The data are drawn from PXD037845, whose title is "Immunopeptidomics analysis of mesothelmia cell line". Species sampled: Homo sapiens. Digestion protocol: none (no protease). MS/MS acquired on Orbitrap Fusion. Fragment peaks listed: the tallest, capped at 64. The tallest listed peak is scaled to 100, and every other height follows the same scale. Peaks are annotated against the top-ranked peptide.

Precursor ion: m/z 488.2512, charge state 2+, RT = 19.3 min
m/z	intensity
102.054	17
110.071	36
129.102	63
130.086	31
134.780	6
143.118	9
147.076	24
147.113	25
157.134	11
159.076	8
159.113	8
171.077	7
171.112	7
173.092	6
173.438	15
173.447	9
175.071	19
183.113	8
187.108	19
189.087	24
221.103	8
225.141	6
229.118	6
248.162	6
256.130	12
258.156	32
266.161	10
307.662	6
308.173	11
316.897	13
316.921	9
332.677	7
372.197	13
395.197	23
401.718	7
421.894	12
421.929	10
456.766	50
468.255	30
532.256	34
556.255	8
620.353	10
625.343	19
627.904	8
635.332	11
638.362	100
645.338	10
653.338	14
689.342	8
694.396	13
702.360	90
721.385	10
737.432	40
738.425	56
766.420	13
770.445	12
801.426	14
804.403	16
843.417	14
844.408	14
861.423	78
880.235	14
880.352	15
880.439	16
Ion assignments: 147.113: y1 | 248.162: y2 | 395.197: y3 | 532.256: y4 | 645.338: y5 | 702.360: y6 | 801.426: y7 | 175.071: b2 | 129.102: y1-H2O | 130.086: y1-NH3 | 468.255: y4-CH4SO | 638.362: y6-CH4SO | 737.432: y7-CH4SO | 256.130: b3-H2O | 147.076: a2 | 308.173: int GLH | 110.071: H immonium
Shortlist: {"SSVGLHM(ox)TK": 0.99}
Mods: oxidation on M7
Precursor mass error: +2.4 ppm
Intensity explained: 45%
Bond coverage: 7 of 8
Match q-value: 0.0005
Protein match: Spliceosome associated factor 3, U4/U6 recycling protein (SART3, Q15020)
Species: Homo sapiens
Measured neutral mass: 974.488 Da